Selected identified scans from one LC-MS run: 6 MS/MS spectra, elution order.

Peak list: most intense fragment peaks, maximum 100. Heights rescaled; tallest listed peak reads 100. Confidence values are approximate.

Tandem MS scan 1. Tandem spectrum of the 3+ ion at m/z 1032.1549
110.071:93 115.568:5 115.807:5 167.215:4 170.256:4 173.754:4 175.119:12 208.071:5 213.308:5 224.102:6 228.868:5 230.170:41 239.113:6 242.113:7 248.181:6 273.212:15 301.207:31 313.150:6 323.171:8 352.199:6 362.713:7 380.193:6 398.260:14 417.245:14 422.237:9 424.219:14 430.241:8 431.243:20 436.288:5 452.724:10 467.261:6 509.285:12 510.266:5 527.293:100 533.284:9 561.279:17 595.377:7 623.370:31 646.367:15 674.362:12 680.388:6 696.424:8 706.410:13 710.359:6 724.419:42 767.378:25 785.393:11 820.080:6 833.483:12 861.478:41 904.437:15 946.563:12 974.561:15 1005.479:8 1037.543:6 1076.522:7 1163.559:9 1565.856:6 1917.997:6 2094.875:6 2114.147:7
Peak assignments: 175.119 y1 +R, 430.241 y4 +PGT, 527.293 y5 +P, 301.207 b1 +[TMT6plex]-A, 398.260 b2 +P, 623.370 b4 +PQ, 724.419 b5 +T, 861.478 b6 +H, 431.243 b6++, 974.561 b7 +L, 509.285 y5-H2O, 510.266 y5-NH3, 710.359 y8-H3PO4, 767.378 y9-H3PO4, 904.437 y10-H3PO4, 452.724 y10-H3PO4++, 1005.479 y11-H3PO4, 1076.522 y12-H3PO4, 1163.559 y13-H3PO4, 706.410 b5-H2O, 422.237 b6-H2O++, 273.212 a1, 595.377 a4, 696.424 a5, 833.483 a6, 946.563 a7, 224.102 int. PSG-H2O, 239.113 int. TH, 242.113 int. PSG, 313.150 int. PSGA, 323.171 int. PPQ, 352.199 int. THL, 424.219 int. PPQT, 561.279 int. PPQTH, 674.362 int. PPQTHL, 110.071 immonium H, 230.170 intact tag
Best match: [TMT6plex]-APPQTHLPSGASSGTGSASATHGGGS[Phospho]PPGTR - 0.99
Mods: a TMT 6/10/11-plex tag on the N-terminus and phosphorylation on S26 | Monoisotopic mass: 3093.4468 Da | Explained intensity: 82% | Backbone bonds with an ion: 9 of 30 | Observed mass: 3093.443 Da

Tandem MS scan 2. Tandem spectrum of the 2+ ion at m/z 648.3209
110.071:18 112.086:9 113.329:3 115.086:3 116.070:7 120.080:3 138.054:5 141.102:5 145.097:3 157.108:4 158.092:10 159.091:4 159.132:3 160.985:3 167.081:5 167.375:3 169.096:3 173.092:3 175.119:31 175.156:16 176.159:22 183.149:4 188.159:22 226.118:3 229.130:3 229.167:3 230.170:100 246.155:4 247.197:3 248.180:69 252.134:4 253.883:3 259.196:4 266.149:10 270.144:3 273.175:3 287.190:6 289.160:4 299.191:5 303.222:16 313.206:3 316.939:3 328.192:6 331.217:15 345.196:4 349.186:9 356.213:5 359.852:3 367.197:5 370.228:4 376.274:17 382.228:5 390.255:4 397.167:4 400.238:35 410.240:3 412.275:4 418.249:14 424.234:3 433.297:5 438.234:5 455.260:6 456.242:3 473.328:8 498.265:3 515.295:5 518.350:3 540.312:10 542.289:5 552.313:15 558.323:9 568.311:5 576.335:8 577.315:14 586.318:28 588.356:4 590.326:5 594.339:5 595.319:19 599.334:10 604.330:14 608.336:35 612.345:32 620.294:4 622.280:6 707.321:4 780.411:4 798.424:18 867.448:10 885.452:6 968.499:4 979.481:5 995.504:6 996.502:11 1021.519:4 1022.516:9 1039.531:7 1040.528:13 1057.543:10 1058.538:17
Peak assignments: 175.119 y1 +R, 246.155 y2 +A, 515.295 y5 +PAT, 612.345 y6 +P, 798.424 y7 +W, 331.217 b1 +[TMT6plex]-T, 157.108 y1-H2O, 158.092 y1-NH3, 229.130 y2-NH3, 498.265 y5-NH3, 594.339 y6-H2O, 595.319 y6-NH3, 867.448 y8-H3PO4, 400.238 b2-H3PO4, 586.318 b3-H3PO4, 303.222 a1, 599.334 p-H3PO4++, 252.134 int. PAT-H2O, 266.149 int. PPA, 270.144 int. PAT, 367.197 int. PPAT, 438.234 int. PPATA, 112.086 immonium R-NH3, 159.091 immonium W, 230.170 intact tag
Best match: [TMT6plex]-TS[Phospho]WPPATAR - 0.98
Mods: a TMT 6/10/11-plex tag on the N-terminus and phosphorylation on S2 | Monoisotopic mass: 1294.6274 Da | Explained intensity: 40% | Backbone bonds with an ion: 6 of 8 | Observed mass: 1294.627 Da

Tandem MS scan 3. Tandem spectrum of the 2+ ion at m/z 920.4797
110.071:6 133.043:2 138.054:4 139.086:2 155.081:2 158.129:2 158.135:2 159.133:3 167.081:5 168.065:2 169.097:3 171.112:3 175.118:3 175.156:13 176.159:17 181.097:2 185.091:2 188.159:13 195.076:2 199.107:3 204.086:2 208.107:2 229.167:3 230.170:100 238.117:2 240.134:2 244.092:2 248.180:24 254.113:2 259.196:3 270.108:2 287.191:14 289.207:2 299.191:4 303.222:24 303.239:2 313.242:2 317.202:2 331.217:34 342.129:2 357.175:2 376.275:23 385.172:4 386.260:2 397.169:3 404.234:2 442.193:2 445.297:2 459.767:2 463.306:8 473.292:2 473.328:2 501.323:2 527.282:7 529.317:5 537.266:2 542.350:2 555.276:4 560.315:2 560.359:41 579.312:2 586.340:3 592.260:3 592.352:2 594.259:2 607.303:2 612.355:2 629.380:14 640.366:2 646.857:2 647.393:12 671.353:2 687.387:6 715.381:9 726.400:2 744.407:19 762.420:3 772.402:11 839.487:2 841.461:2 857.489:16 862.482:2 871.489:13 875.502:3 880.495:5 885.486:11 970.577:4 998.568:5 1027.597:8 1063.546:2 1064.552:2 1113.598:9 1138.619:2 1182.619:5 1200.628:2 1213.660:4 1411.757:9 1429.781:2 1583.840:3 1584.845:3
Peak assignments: 376.275 y1 +K[TMT6plex], 463.306 y2 +S, 560.359 y3 +P, 331.217 b1 +[TMT6plex]-T, 529.317 b3 +PT, 586.340 b4 +G, 715.381 b5 +E, 772.402 b6 +G, 885.486 b7 +L, 998.568 b8 +L, 1113.598 b9 +D, 445.297 y2-H2O, 542.350 y3-H2O, 629.380 y4-H3PO4, 744.407 y5-H3PO4, 857.489 y6-H3PO4, 970.577 y7-H3PO4, 1027.597 y8-H3PO4, 1213.660 y10-H3PO4, 1411.757 y12-H3PO4, 1182.619 b10-H3PO4, 303.222 a1, 501.323 a3, 687.387 a5, 871.489 p-H3PO4++, 167.081 int. PS-H2O, 171.112 int. GL, 181.097 int. PT-H2O, 185.091 int. PS, 199.107 int. PT, 244.092 int. GEG, 357.175 int. GEGL, 385.172 int. PTGE, 442.193 int. PTGEG, 555.276 int. PTGEGL, 230.170 intact tag
Best match: [TMT6plex]-TPTGEGLLDS[Phospho]PSK[TMT6plex] - 0.99
Mods: a TMT 6/10/11-plex tag on the N-terminus, phosphorylation on S10 and a TMT 6/10/11-plex tag on K13 | Monoisotopic mass: 1838.9433 Da | Explained intensity: 64% | Backbone bonds with an ion: 11 of 12 | Observed mass: 1838.945 Da

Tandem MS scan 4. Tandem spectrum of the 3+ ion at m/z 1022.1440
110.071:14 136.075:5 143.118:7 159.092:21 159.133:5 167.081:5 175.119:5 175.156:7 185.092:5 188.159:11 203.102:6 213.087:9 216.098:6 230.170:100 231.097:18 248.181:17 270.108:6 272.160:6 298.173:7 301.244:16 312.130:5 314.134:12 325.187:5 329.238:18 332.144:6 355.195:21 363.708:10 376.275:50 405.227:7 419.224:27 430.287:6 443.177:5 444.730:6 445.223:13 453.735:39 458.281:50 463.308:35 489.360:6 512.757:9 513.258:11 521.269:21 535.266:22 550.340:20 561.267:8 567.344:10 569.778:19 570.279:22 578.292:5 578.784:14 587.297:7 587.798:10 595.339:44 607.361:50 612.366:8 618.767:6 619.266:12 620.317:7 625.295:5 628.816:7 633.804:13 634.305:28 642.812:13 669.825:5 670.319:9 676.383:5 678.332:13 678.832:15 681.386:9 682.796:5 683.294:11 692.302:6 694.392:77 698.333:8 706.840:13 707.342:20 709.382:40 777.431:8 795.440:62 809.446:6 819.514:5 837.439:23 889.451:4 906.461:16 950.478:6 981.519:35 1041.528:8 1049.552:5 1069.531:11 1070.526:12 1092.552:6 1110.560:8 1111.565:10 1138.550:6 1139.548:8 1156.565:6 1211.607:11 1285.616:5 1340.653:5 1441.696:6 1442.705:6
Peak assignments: 376.275 y1 +K[TMT6plex], 463.308 y2 +S, 550.340 y3 +S, 607.361 y4 +G, 694.392 y5 +S, 795.440 y6 +T, 981.519 y7 +W, 1110.560 y8 +E, 1211.607 y9 +T, 1340.653 y10 +E, 1441.696 y11 +T, 329.238 b1 +[TMT6plex]-V, 458.281 b2 +E, 595.339 b3 +H, 298.173 b3++, 709.382 b4 +N, 355.195 b4++, 837.439 b5 +Q, 419.224 b5++, 676.383 y5-H2O, 777.431 y6-H2O, 1092.552 y8-H2O, 906.461 b6-H3PO4, 453.735 b6-H3PO4++, 1069.531 b7-H3PO4, 535.266 b7-H3PO4++, 1156.565 b8-H3PO4, 578.784 b8-H3PO4++, 618.767 b8-H2O++, 642.812 b9-H3PO4++, 682.796 b9-H2O++, 683.294 b9-NH3++, 678.332 b10-H3PO4++, 706.840 b11-H3PO4++, 301.244 a1, 430.287 a2, 567.344 a3, 681.386 a4, 809.446 a5, 203.102 int. TE-CO, 213.087 int. TE-H2O, 216.098 int. SQ, 231.097 int. TE, 272.160 int. GIT, 314.134 int. TET-H2O, 332.144 int. TET, 110.071 immonium H, 136.075 immonium Y, 159.092 immonium W, 230.170 intact tag, 678.832 b10-H3PO4++ iso1, 707.342 b11-H3PO4++ iso1, 1070.526 b7-H3PO4 iso1, 1111.565 y8 iso1, 1442.705 y11 iso1
Best match: [TMT6plex]-VEHNQS[Phospho]YSQAGITETEWTSGSSK[TMT6plex] - 0.99
Mods: a TMT 6/10/11-plex tag on the N-terminus, phosphorylation on S6 and a TMT 6/10/11-plex tag on K23 | Monoisotopic mass: 3063.4228 Da | Explained intensity: 73% | Backbone bonds with an ion: 16 of 22 | Observed mass: 3063.410 Da

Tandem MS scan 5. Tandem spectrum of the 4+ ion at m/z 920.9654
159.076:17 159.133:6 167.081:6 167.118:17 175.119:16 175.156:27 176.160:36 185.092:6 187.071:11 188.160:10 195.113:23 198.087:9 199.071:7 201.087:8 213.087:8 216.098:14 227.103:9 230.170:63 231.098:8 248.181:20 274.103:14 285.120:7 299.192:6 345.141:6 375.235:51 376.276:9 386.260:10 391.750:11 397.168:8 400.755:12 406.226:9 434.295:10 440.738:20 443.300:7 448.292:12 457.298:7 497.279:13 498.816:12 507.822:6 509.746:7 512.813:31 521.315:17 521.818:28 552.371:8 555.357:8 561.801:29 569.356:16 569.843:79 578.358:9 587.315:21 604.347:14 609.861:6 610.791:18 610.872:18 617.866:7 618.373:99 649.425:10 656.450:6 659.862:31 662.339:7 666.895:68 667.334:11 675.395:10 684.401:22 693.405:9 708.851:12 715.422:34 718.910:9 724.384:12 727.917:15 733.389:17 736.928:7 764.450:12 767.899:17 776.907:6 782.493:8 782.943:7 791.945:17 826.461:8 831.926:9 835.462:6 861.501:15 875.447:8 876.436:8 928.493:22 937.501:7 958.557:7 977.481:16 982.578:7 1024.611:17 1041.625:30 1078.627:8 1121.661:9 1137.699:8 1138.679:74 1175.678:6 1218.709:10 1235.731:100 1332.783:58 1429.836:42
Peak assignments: 175.119 y1 +R, 375.235 y3 +LS, 587.315 y5 +PD, 1041.625 y7 +PK[TMT6plex], 521.315 y7++, 1138.679 y8 +P, 569.843 y8++, 1235.731 y9 +P, 618.373 y9++, 1332.783 y10 +P, 666.895 y10++, 1429.836 y11 +P, 715.422 y11++, 397.168 b1 +[TMT6plex]-S[Phospho], 406.226 b3++ +K[TMT6plex]G, 610.791 b6++ +S[Phospho]LE, 667.334 b7++ +I, 1121.661 y8-NH3, 1218.709 y9-NH3, 609.861 y9-NH3++, 656.450 b2-H3PO4, 440.738 b4-H3PO4++, 497.279 b5-H3PO4++, 561.801 b6-H3PO4++, 708.851 b8-H2O++, 733.389 b9-H3PO4++, 776.907 b10-H3PO4++, 977.481 b14-H3PO4++, 159.076 int. SA, 167.118 int. PP-CO, 185.092 int. PD-CO, 187.071 int. AD, 195.113 int. PP, 198.087 int. SQ-H2O, 201.087 int. AE, 213.087 int. PD, 216.098 int. SQ, 227.103 int. EP, 231.098 int. TE, 274.103 int. SAD, 345.141 int. ESQ, 552.371 int. PPK[TMT6plex], 649.425 int. PPPK[TMT6plex], 764.450 int. PPK[TMT6plex]PD, 861.501 int. PPPK[TMT6plex]PD, 230.170 intact tag
Best match: [TMT6plex]-S[Phospho]K[TMT6plex]GS[Phospho]LEITESQSADAEPPPPPK[TMT6plex]PDLSR - 0.90
Mods: a TMT 6/10/11-plex tag on the N-terminus, phosphorylation on S1, a TMT 6/10/11-plex tag on K2, phosphorylation on S4 and a TMT 6/10/11-plex tag on K22 | Monoisotopic mass: 3679.8356 Da | Explained intensity: 64% | Backbone bonds with an ion: 12 of 26 | Observed mass: 3679.832 Da

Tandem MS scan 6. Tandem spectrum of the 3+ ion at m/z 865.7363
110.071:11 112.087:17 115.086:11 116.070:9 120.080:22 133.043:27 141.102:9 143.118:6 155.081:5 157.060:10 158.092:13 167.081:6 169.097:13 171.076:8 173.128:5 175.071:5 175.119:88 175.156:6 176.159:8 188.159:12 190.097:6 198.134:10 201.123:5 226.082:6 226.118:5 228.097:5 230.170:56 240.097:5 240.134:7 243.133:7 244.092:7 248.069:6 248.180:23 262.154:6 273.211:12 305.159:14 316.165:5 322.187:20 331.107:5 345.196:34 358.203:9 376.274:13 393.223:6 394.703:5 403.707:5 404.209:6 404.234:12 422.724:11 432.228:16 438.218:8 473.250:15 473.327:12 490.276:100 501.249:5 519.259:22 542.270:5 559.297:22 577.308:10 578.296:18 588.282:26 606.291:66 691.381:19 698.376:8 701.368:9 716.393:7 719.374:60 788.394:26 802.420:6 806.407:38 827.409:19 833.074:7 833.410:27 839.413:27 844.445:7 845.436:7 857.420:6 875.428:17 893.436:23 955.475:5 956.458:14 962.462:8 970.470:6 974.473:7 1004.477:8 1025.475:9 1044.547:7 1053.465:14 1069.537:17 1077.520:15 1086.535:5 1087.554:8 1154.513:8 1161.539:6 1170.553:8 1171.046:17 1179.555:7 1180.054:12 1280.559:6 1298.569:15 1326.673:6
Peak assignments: 175.119 y1 +R, 322.187 y2 +F, 393.223 y3 +A, 490.276 y4 +P, 345.196 b1 +[TMT6plex]-D, 432.228 b2 +S, 519.259 b3 +S, 606.291 b4 +S, 719.374 b5 +L, 806.407 b6 +S, 893.436 b7 +S, 1053.465 b8 +C[Carbamidomethyl], 1154.513 b9 +T, 1298.569 b11 +SG, 158.092 y1-NH3, 305.159 y2-NH3, 473.250 y4-NH3, 559.297 y5-H3PO4, 358.203 y6-H3PO4++, 844.445 y7-H3PO4, 422.724 y7-H3PO4++, 501.249 b3-H2O, 588.282 b4-H2O, 701.368 b5-H2O, 788.394 b6-H2O, 875.428 b7-H2O, 1280.559 b11-H2O, 1004.477 b17-H3PO4++, 404.234 a2, 578.296 a4, 691.381 a5, 1025.475 a8, 833.074 p-H3PO4+++, 141.102 int. PA-CO, 157.060 int. SS-H2O, 169.097 int. PA, 173.128 int. SL-CO, 175.071 int. SS, 201.123 int. SL, 243.133 int. LE, 248.069 int. SC[Carbamidomethyl], 316.165 int. PAF, 112.087 immonium R-NH3, 120.080 immonium F, 133.043 immonium C(cam), 230.170 intact tag
Best match: [TMT6plex]-DSSSLSSC[Carbamidomethyl]TSGILEERS[Phospho]PAFR - 0.85; alternatively [TMT6plex]-DSSSLSSC[Carbamidomethyl]TS[Phospho]GILEERSPAFR - 0.10
The site of the modification is ambiguous.
Mods: a TMT 6/10/11-plex tag on the N-terminus, carbamidomethylation on C8 and phosphorylation on S17 | Monoisotopic mass: 2594.1887 Da | Explained intensity: 66% | Backbone bonds with an ion: 14 of 20 | Observed mass: 2594.187 Da

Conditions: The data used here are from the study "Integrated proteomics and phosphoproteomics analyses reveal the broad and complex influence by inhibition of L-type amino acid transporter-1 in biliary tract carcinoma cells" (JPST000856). Source organism: Homo sapiens. Cells treated with JPH203 for 1 day; proteins digested, TMT-labelled, phosphopeptides enriched by immobilized metal affinity chromatography (IMAC) or whole proteome analysed; fractionated; LC-MS/MS on Q Exactive with MS2-based TMT quantitation. Conditions of this sample: strain: KKU-213; material: biliary tract cancer cells; extract: IMAC phosphopeptide enrichment. The enzyme used for digestion was trypsin. The instrument used was Q Exactive.